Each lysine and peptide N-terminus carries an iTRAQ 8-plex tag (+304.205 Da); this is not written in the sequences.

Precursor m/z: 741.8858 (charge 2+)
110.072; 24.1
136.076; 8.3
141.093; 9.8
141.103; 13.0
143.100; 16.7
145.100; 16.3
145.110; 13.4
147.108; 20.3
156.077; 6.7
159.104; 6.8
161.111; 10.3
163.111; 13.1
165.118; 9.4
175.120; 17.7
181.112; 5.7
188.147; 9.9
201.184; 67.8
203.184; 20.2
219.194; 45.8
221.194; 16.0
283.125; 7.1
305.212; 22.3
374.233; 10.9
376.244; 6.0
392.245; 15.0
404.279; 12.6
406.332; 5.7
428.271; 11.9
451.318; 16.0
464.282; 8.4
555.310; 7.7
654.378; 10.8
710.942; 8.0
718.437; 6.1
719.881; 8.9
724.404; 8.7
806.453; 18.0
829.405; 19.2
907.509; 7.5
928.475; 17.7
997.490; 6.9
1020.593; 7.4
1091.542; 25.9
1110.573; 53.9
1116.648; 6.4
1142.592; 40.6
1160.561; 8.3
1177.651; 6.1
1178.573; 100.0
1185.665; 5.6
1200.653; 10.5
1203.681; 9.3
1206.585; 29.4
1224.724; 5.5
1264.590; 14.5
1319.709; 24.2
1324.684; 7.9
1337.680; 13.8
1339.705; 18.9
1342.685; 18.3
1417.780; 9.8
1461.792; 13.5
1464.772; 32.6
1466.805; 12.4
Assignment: SYVTTSTRTY
Conf.: 60%
Other candidates: something else [40%]
Neutral mass: 1481.757 Da
Marked peaks: y7 (829.405), y8 (928.475), y9 (1091.542), b1 (392.245), b2 (555.310), b3 (654.378), b8 (1200.653), Imm-Y (136.076), intact tag (305.212)

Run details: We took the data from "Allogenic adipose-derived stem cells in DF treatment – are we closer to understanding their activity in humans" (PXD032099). The sample comes from Homo sapiens. Sample conditions: material: wound scraping; clinical group: neuropathic diabetic foot ulcer. Proteins were subjected to digestion with trypsin. Mass spectrometer: Q Exactive. Note that fragments of known charge are reported as if singly charged.